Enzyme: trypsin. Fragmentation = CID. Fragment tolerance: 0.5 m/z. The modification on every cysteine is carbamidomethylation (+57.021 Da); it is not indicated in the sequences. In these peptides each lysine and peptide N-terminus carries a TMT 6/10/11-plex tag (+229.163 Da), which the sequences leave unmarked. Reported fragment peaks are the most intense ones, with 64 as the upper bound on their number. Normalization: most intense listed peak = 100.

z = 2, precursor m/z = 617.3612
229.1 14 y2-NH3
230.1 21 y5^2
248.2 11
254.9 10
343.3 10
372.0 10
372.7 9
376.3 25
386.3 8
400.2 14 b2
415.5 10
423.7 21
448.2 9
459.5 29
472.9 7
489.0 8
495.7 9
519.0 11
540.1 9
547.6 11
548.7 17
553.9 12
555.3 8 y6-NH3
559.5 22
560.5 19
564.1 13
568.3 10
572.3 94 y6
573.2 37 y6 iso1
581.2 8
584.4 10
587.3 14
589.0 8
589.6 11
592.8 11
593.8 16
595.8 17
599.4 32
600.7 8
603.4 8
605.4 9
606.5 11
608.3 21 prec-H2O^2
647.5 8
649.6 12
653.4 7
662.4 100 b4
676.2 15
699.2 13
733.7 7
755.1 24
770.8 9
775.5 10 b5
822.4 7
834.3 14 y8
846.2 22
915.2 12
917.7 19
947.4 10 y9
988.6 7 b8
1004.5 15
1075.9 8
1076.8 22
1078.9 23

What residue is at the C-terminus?
Arginine, i.e. R.

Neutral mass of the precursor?
In daltons, 1232.708, from (m/z − 1.00728) × 2.

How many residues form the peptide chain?
Length: 10 residues.

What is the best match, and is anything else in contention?
GIFDLAAAAR
P(correct): 99%

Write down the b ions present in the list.
b2, b4, b5 and b8.

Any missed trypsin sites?
No.

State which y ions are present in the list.
y5, y6, y8 and y9.